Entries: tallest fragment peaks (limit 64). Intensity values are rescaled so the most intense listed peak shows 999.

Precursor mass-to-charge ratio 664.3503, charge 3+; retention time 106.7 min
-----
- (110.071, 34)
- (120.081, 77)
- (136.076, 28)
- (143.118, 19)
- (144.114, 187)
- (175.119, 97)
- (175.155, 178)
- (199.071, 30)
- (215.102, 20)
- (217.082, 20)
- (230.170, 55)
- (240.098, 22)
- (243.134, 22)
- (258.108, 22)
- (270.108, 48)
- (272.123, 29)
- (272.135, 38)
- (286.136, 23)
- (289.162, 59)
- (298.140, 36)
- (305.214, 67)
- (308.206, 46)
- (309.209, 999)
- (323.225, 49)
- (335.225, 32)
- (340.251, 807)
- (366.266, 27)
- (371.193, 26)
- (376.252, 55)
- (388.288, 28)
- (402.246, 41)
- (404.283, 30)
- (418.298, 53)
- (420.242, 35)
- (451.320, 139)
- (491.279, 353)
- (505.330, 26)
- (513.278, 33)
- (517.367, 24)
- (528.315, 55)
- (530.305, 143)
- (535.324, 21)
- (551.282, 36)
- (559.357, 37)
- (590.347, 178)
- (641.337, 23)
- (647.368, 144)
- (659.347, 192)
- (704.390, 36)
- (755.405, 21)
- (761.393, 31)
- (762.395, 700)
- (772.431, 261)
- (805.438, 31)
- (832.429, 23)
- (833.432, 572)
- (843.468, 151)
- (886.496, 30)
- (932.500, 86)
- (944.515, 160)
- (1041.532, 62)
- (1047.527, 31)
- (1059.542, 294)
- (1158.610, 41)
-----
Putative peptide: [TMTpro]-ADVGDAVDTALEQLNR
Posterior probability: 0.99
Elemental formula: C77[13C]7H140N22[15N]2O31 | Theoretical neutral mass: 1990.0292 Da | Precursor error: -0.1 ppm | Intensity explained: 55% | Backbone bonds with an ion: 15 of 15 | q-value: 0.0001 | Measured neutral mass: 1990.029 Da | Order taken from the database: none
Assigned peaks: y1 (175.119); y2 (289.162); y3 (402.246); y4 (530.305); y5 (659.347); y6 (772.431); y7 (843.468); y8 (944.515); y9 (1059.542); y10 (1158.610); b1 (376.252); b2 (491.279); b3 (590.347); b4 (647.368); b5 (762.395); b6 (833.432); b7 (932.500); b8 (1047.527); y2-NH3 (272.135); y4-NH3 (513.278); y5-H2O (641.337); y6-NH3 (755.405); y9-H2O (1041.532); a6 (805.438); int DT-H2O (199.071); int DV (215.102); int DT (217.082); int EQ-H2O (240.098); int LE (243.134); int EQ (258.108); int DVG (272.123); int LEQ (371.193); whole tag (305.214)

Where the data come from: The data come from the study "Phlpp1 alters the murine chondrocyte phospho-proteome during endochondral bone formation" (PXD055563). The sample derives from Mus musculus. Sample details: material: chondrocytes; extract: total protein (unenriched); fraction: 07. Proteolysis: trypsin. Mass spectrometer: Orbitrap Fusion Lumos.